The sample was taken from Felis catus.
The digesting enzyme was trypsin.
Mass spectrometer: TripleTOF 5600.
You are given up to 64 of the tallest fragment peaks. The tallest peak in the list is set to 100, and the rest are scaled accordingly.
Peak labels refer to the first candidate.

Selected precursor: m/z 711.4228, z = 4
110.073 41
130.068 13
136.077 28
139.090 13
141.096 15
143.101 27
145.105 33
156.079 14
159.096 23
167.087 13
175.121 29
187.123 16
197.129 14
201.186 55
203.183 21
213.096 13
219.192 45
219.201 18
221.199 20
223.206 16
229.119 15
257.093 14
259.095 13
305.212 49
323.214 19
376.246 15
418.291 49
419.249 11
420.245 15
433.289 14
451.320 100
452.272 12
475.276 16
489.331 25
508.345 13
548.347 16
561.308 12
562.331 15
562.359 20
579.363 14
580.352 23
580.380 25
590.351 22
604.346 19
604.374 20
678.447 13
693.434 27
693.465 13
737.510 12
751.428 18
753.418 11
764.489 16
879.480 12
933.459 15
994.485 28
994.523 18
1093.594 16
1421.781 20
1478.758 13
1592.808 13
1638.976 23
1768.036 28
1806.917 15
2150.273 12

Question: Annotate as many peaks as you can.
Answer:
305.212: intact tag
418.291: b(1)
451.320: y(1)
489.331: b(2)
562.359: y(2)-H2O
580.352: y(2)
693.434: y(3)
751.428: b(4)
764.489: y(4)
879.480: b(5)
994.523: b(6)
1093.594: b(7)
1638.976: b(9)
1768.036: b(10)
2150.273: b(14)

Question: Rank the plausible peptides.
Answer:
#1 [iTRAQ8plex]-IADFQDVLK[iTRAQ8plex]EPTIALEK[iTRAQ8plex] (99%)

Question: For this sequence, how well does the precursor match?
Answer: Error in ppm: 0.0 (calculated m/z 711.4228).

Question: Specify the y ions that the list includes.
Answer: y1, y2, y3 and y4.